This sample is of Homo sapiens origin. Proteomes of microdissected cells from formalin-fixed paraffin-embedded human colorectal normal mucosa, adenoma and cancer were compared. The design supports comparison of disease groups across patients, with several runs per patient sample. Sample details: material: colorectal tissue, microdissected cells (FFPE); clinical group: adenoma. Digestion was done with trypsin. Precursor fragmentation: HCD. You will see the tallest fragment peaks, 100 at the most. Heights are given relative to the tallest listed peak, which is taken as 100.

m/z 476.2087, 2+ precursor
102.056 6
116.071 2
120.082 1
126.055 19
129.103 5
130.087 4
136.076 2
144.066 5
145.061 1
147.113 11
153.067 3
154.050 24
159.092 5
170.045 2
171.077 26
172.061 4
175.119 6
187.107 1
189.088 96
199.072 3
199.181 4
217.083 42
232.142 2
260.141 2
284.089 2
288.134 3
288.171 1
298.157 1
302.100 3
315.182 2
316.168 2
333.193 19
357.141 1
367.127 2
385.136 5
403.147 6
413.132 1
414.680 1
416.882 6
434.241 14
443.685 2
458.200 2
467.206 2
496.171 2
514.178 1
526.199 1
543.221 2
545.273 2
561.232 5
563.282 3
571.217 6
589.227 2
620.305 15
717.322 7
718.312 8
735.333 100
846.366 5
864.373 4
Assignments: y1 = 147.113, y2 = 333.193, y3 = 434.241, y4 = 563.282, y5 = 620.305, y6 = 735.333, y7 = 864.373, b2 = 217.083, y1-18 = 129.103, y1-17 = 130.087, y2-18 = 315.182, y2-17 = 316.168, y4-18 = 545.273, y6-18 = 717.322, y6-17 = 718.312, y7-18 = 846.366, b2-18 = 199.072, a2 = 189.088, prec-18^2+ = 467.206, int TW-28 = 260.141, int EN(+0.98)G-18 = 284.089, int TW = 288.134, int EN(+0.98)G = 302.100, int N(+0.98)GET = 403.147, Imm-E = 102.056, Imm-W = 159.092
Suggested sequence: SEN(+0.98)GETWK
Chance of being right: 99%
Mods: deamidation on N3
Formula: C40H58N10O17
Calculated mass: 950.3981 Da
Precursor mass error: +4.9 ppm
Share of listed intensity explained: 72%
From protein: Ankyrin-3 (ANK3, Q12955)
Location: 1082-1089
Residues whose order the peaks leave open: none